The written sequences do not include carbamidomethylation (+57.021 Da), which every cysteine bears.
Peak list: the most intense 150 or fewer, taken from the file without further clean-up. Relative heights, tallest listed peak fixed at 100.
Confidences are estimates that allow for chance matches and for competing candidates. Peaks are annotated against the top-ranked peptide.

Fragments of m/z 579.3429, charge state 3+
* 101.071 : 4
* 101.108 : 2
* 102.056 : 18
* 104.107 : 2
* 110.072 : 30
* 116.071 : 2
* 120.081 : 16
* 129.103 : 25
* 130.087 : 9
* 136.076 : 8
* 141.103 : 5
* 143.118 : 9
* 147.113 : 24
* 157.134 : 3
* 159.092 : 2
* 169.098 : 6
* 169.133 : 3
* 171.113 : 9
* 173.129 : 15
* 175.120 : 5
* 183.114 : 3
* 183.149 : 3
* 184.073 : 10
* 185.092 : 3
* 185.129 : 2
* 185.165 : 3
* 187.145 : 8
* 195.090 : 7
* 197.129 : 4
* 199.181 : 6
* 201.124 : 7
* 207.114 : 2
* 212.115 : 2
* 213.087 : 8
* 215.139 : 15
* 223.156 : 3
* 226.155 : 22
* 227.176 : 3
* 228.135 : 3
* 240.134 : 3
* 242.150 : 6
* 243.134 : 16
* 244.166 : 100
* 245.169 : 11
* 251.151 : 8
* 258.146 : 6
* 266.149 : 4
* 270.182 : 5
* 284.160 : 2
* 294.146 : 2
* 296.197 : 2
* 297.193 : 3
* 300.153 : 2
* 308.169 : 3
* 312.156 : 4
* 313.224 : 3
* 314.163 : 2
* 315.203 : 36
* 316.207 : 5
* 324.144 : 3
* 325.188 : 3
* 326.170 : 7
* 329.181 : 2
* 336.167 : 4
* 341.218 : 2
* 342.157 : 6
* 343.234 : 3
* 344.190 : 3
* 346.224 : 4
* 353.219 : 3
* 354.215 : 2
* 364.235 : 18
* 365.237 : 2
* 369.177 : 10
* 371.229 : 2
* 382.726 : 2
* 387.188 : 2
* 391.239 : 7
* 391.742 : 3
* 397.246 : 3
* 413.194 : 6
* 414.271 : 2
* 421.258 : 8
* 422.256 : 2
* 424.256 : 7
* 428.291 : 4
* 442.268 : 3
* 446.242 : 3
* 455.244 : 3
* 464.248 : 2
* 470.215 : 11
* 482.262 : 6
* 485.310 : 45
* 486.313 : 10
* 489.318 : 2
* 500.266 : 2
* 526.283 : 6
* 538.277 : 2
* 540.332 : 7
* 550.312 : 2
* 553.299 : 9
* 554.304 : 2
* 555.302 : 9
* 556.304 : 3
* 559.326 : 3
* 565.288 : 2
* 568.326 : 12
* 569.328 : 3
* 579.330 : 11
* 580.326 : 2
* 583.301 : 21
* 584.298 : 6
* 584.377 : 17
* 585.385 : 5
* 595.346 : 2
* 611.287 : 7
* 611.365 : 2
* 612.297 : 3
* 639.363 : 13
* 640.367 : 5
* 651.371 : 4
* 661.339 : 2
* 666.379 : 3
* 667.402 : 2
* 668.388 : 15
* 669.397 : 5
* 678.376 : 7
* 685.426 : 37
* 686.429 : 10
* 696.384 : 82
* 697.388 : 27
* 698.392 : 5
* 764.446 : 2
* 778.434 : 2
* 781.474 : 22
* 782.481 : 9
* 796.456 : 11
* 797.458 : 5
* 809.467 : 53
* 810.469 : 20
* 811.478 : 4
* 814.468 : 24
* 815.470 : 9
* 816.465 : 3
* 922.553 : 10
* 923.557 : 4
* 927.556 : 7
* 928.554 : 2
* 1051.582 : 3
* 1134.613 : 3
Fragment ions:
ion	m/z
y2+	244.166
b7+	696.384
b8+	809.467
y5+	485.310
y7+	685.426
y3+	315.203
immonium H	110.072
b7+ M+1	697.388
y1-H2O+	129.103
y1+	147.113
y8+	814.468
a8+	781.474
y2-H2O+	226.155
b8+ M+1	810.469
immonium E	102.056
b3+	364.235
y6+	584.377
internal-LE	243.134
immonium F	120.081
a7+	668.388
internal-TV-CO	173.129
internal-LE-CO	215.139
b6+	639.363
b5+	568.326
y2+ M+1	245.169
y8-H2O+	796.456
y5+ M+1	486.313
y7+ M+1	686.429
b9+	922.553
y1-NH3+	130.087
internal-GI-CO	143.118
internal-GI	171.113
y8+ M+1	815.470
a8+ M+1	782.481
b4+	421.258
internal-LH	251.151
internal-TV	201.124
y11-H2O++	540.332
b7-H2O+	678.376
internal-HG	195.090
y9+	927.556
internal-HGFA	413.194
internal-AGI	242.150
internal-TVG	258.146
internal-AP	169.098
a2+	199.181
internal-HGF	342.157
internal-VGL	270.182
internal-AP-CO	141.103
y8-H2O+ M+1	797.458
b6+ M+1	640.367
b7+ M+2	698.392
y6+ M+1	585.385
y3+ M+1	316.207
a7+ M+1	669.397
b3-H2O+	346.224
b9+ M+1	923.557
y4+	428.291
b8+ M+2	811.478
internal-LHGF	455.244
b5+ M+1	569.328
b2+	227.176
internal-LH-CO	223.156
y3-H2O+	297.193
internal-TVG-H2O	240.134
internal-LA-CO	157.134
internal-TV-H2O	183.114
b5-H2O+	550.312
internal-ETVG	387.188
b3+ M+1	365.237
internal-VGLA	341.218
internal-LA	185.129
internal-TVGL	371.229
immonium K	101.108
y9+ M+1	928.554
a6+	611.365
Proposed peptides:
1. ILHGFAGILETVGLAPK, probability 99%
Molecular formula: C82H134N20O21
Calculated monoisotopic mass: 1735.0032 Da
Mass error: +2.1 ppm
Matched intensity: 76%
Backbone bonds with an ion: 15 of 16
Source protein: Sterol 24-C-methyltransferase erg-4 (erg-4, Q9P3R1)
Position in protein: 325-341
Taxon: Neurospora crassa
Neutral mass: 1735.007 Da

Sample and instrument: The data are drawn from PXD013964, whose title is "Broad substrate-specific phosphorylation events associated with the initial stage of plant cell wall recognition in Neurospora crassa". In terms of species, the sample is from Neurospora crassa. The sample: strain: FGSC 2489; genotype: wild type; medium: Vogel's salts, pre-grown on 2% sucrose; treatment: D-galacturonic acid + L-rhamnose; dose: 1 mM each; time: 2 minute. Digestion was done with trypsin. The instrument was Q Exactive.